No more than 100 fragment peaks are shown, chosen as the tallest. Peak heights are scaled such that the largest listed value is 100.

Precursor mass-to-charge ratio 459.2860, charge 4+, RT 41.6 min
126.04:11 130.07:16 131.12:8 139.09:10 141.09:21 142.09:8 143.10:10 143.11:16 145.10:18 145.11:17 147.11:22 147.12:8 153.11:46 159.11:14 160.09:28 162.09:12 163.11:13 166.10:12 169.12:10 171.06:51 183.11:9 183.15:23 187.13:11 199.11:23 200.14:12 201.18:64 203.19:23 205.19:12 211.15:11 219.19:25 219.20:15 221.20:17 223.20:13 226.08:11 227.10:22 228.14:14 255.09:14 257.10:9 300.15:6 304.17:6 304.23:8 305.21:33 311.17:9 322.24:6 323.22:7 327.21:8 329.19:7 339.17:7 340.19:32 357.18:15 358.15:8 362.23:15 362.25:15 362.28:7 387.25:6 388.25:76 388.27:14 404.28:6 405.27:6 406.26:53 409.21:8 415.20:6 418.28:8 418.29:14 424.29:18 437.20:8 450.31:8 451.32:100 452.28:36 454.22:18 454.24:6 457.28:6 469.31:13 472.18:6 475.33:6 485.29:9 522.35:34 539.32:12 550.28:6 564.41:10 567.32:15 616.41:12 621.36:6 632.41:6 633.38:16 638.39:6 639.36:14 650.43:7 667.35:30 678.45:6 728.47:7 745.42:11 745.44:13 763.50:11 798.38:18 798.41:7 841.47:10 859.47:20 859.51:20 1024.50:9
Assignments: y1 = 451.32 | b1 = 406.26 | y2 = 522.35 | intact tag = 305.21 | b5 = 859.47 | y3-NH3 = 633.38 | b4 = 745.44 | y4 = 763.50 | b5-H2O = 841.47
Rank 1: [+304.2054]-TPLENLVLQAK[+304.2054]
Confidence in the match: 0.99
Calculated mass: 1833.1185 Da
Matched intensity: 18%
Backbone bonds with an ion: 6 of 10
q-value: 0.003
From protein: ATP-dependent RNA helicase DHX30 (Dhx30, Q99PU8)
Taxon: Mus musculus
Observed mass: 1833.115 Da
Residues the ladder does not order: P2-E4, L6-V7, L8-Q9

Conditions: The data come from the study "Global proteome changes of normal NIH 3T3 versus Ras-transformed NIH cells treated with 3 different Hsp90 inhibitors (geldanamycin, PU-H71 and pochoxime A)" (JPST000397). Sample from Mus musculus. Conditions of this sample: material: cultured fibroblast cells; time: 24 h treatment; medium: DMEM with 10% fetal bovine serum; mixed in run: normal NIH-3T3 and Ras-transformed NIH-3T3 cells treated with vehicle (DMSO), geldanamycin, PU-H71 or pochoxime A. Protease for the digest: trypsin. Acquired on TripleTOF 5600.